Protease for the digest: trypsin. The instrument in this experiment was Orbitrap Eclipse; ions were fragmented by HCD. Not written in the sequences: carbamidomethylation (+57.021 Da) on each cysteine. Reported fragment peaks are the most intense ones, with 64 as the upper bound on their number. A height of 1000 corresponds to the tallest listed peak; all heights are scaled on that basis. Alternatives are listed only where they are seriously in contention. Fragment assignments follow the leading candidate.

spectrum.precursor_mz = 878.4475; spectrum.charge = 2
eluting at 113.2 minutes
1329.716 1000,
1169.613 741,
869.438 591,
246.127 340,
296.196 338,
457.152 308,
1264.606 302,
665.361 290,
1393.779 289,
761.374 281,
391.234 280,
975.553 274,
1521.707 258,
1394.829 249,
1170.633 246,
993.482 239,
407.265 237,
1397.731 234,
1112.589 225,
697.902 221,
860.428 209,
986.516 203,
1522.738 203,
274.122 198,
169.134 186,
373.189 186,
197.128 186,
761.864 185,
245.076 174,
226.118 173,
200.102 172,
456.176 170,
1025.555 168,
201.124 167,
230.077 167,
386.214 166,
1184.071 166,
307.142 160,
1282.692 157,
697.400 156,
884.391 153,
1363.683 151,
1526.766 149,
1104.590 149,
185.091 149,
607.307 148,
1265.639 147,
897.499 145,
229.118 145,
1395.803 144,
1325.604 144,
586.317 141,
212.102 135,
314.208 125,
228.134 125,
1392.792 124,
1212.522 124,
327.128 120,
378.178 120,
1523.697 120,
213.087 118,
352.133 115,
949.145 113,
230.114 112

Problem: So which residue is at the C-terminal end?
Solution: Lysine, symbol K.

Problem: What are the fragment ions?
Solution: {"407.265": "y3", "897.499": "y7", "1025.555": "y8", "1112.589": "y9", "1169.613": "y10", "1282.692": "y11", "1397.731": "y12", "1526.766": "y13", "230.114": "b2", "212.102": "b2-H2O", "213.087": "b2-NH3", "456.176": "b4-H2O", "457.152": "b4-NH3", "869.438": "prec-H2O²⁺"}

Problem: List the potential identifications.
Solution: QTEDLGSQFTEIFIK 0.90
Probably mixed in: CIVVEEGKEILVGDVGDTITDPFK [z=3] - b2 274.122, b3 373.189, y3 391.234, y5 607.307, y9 993.482, y12 1264.606